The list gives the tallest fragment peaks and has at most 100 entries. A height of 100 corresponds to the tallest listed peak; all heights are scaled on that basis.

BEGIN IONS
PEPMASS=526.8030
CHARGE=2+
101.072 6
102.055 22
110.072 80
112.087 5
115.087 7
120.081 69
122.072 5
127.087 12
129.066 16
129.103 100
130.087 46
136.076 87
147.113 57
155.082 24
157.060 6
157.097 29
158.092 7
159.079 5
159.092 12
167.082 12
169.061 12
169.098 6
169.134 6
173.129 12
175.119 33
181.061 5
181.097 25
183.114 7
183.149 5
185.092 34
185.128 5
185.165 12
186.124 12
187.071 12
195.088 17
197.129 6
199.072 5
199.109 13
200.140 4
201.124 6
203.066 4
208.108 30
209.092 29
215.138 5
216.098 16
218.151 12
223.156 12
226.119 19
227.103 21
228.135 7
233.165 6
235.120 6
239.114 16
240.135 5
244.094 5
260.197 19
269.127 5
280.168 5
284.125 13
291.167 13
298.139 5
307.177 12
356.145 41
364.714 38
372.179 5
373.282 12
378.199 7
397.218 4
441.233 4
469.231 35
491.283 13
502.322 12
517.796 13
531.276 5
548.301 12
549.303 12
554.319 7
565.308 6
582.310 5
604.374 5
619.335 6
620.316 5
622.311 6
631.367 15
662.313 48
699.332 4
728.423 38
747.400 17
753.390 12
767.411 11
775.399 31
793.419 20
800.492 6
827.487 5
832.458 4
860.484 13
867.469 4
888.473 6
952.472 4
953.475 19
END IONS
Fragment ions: 147.11 [y1+]; 260.20 [y2+]; 373.28 [y3+]; 502.32 [y4+]; 631.37 [y5+]; 728.42 [y6+]; 364.71 [y6++]; 827.49 [y7+]; 226.12 [b2+]; 129.10 [y1-H2O+]; 130.09 [y1-NH3+]; 208.11 [b2-H2O+]; 209.09 [b2-NH3+]; 307.18 [b3-H2O+]; 662.31 [b6-H2O+]; 775.40 [b7-H2O+]; 101.07 [a1+]; 517.80 [precursor-H2O++]; 356.15 [int PEE]; 372.18 [int EEL]; 469.23 [int PEEL]; 582.31 [int PEELL]; 102.06 [Imm-E]
Putative peptide: QPVPEELLK - secure, 99%
Modified residues: none
Calculated monoisotopic mass: 1051.5914 Da
Share of listed intensity explained: 39%
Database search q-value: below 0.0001
Species: Neurospora crassa
Residues the ladder does not order: Q1-P2

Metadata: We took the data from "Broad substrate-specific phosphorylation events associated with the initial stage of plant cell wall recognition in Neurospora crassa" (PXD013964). The sample was obtained from Neurospora crassa. Experimental condition: strain: FGSC 2489; genotype: wild type; medium: Vogel's salts, pre-grown on 2% sucrose; treatment: D-galacturonic acid + L-rhamnose; dose: 1 mM each; time: 2 minute. Digestion enzyme: trypsin. Instrument of acquisition: Q Exactive.